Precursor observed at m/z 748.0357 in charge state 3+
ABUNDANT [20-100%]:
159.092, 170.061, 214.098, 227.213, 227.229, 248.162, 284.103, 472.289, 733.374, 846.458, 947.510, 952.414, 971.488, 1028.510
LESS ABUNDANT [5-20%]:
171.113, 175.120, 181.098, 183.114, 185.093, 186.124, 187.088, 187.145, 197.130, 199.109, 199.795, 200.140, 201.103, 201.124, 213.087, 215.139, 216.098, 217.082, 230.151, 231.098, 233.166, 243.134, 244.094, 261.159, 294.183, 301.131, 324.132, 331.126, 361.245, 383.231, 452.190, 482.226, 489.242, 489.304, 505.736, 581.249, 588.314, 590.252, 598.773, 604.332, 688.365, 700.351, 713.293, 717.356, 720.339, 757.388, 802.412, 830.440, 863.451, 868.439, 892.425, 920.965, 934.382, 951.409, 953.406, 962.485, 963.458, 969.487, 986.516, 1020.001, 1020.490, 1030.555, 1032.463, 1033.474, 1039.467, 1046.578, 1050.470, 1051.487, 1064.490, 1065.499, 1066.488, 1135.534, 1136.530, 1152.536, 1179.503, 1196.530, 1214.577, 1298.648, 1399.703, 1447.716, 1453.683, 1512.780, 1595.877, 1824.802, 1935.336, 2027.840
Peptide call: WNTDNVLTTEVTLEDQLTK and a sodium ion in place of a proton (+21.982 Da), position not fixed by the fragments [90%]
Organism: Danio rerio
Fragment annotation: 248.162 -> y2, 361.245 -> y3, 489.304 -> y4, 604.332 -> y5, 733.374 -> y6, 846.458 -> y7, 947.510 -> y8, 1046.578 -> y9, 1298.648 -> y11, 1399.703 -> y12, 700.351 -> y12^2+, 1512.780 -> y13, 863.451 -> y15^2+, 920.965 -> y16^2+, 971.488 -> y17^2+, 1028.510 -> y18^2+, 301.131 -> b2, 1196.530 -> b10, 230.151 -> y2-18, 962.485 -> y17-18^2+, 1020.001 -> y18-17^2+, 284.103 -> b2-17, 713.293 -> b6-17, 1179.503 -> b10-17, 331.126 -> internal NTD, 159.092 -> immonium W

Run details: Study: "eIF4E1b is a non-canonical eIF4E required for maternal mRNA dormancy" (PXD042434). The origin of the sample is Danio rerio. Digested with trypsin. Fragmentation was done with HCD.